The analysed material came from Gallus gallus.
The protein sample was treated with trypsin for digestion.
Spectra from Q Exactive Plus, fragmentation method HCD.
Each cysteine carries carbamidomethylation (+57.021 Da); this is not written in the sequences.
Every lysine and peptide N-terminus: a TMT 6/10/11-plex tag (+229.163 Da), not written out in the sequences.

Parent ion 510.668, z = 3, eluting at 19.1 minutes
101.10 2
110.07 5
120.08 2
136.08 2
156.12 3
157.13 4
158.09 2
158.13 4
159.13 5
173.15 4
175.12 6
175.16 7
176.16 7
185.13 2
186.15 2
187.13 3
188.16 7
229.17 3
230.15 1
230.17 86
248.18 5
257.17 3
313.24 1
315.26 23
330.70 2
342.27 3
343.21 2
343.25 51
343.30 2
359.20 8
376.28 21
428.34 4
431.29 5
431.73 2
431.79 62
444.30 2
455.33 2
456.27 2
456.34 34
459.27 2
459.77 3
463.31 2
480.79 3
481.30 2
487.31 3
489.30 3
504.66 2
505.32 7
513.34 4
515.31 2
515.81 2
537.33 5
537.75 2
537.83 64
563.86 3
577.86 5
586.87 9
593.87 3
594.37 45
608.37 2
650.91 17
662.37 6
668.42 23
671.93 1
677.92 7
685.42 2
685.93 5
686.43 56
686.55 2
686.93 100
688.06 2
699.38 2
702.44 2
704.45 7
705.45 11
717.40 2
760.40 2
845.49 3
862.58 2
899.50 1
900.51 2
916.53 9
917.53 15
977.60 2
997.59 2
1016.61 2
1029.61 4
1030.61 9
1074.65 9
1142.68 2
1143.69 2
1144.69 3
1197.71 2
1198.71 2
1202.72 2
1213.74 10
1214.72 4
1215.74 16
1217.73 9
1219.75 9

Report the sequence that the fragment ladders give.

The neutral mass is 1528.982 Da for the 3+ precursor at m/z 510.668.

With water plus a proton (19.018) as the starting point, the y ladder from the C-terminus reads:
y1 376.28: +357.26 = K(+229.16)
y2 505.32: +129.04 = E
y3 862.58: +357.26 = K(+229.16)
y4 977.60: +115.02 = D
y5 1074.65: +97.05 = P
Whole peptide (MH+) minus the last y ion: 455.34 = a gap consistent with L/I + L/I, after taking off the terminal +229.16

b ladder, starting at 1.007 for a proton, read from the N-terminus:
b1 343.25: +342.24 = L/I with the terminal +229.16
b2 456.34: +113.09 = L/I
b4 668.42: +212.08 = possibly D + P (order not shown)
From the end of the b ladder to the whole peptide (MH+, less water): 843.56 = a gap, left open

The matched peptide reads ILPDKEK and has a calculated mass of 1528.980 Da. These steps cannot tell L from I.

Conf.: 99%
Identified fragments:
- cleaved tag, 230.17
- a1, 315.26
- b1, 343.25
- y1, 376.28
- a2, 428.34
- y3 2+, 431.79
- b2, 456.34
- y4-NH3 2+, 480.79
- y2-H2O, 487.31
- y4 2+, 489.30
- p-H2O 3+, 504.66
- y2, 505.32
- b5 2+, 513.34
- y5 2+, 537.83
- b6 2+, 577.86
- y6 2+, 594.37
- b4, 668.42
- int(PDKE), 699.38
- y3, 862.58
- y4, 977.60
- y5, 1074.65